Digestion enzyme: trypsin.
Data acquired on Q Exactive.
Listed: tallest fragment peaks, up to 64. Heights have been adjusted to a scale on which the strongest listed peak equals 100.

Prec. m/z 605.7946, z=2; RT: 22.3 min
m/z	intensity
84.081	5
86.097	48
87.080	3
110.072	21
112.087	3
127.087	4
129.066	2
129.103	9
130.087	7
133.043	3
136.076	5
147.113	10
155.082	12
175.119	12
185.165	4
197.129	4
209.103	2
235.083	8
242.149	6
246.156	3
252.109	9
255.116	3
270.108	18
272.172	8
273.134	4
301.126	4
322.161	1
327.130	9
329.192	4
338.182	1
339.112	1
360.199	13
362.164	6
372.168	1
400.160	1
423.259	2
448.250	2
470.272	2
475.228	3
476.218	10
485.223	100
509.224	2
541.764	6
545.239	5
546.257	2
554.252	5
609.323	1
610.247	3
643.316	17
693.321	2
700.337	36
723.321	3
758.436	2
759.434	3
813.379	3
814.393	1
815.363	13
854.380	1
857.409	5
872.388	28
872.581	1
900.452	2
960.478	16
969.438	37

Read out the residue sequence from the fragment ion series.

With a charge of 2+, the precursor at m/z 605.7946 amounts to 1209.575 Da as a neutral molecule.

y fragments, read from the C-terminus, starting with one water and one proton (19.018):
y1 175.119: +156.101 = R
y2 246.156: +71.037 = A
y3 360.199: +114.043 = N
y4 475.228: +115.029 = D
y6 643.316: +168.088 = tentatively A + P, order unknown
y7 700.337: +57.021 = G
y8 815.363: +115.026 = D
y9 872.388: +57.025 = G
y10 969.438: +97.050 = P
How far from the last y ion to MH+? 241.14 = tentatively L/I + Q, order unknown

b series, read from the N-terminus, beginning at a proton (1.007):
b? 129.066: +128.059 = tentatively Q, or A + G, order unknown
b? 242.149: +113.083 = L/I

What the steps support is [128.059]LPGDG[168.088]DNAR; they leave the rest open. Mass does not tell L from I, so L stands for either.

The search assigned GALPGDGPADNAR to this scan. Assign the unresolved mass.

The gap of 128.059 is GA, calculated 128.059.
The gap of 168.088 is PA, calculated 168.090.
The whole peptide comes to 1209.574 Da, against 1209.575 measured.

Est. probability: 99%
Matched peaks: 485.223 -> y10++, 86.097 -> imm(L/I), 969.438 -> y10, 700.337 -> y7, 872.388 -> y9, 270.108 -> int. PGD, 643.316 -> y6, 360.199 -> y3, 815.363 -> y8, 155.082 -> int. PG, 175.119 -> y1, 476.218 -> y10-H2O++, 327.130 -> int. PGDG, 541.764 -> y11++, 242.149 -> b3, 127.087 -> int. PG-CO, 475.228 -> y4, 112.087 -> imm(R-NH3), 246.156 -> y2, 129.066 -> b2, 854.380 -> y9-H2O, 322.161 -> y6++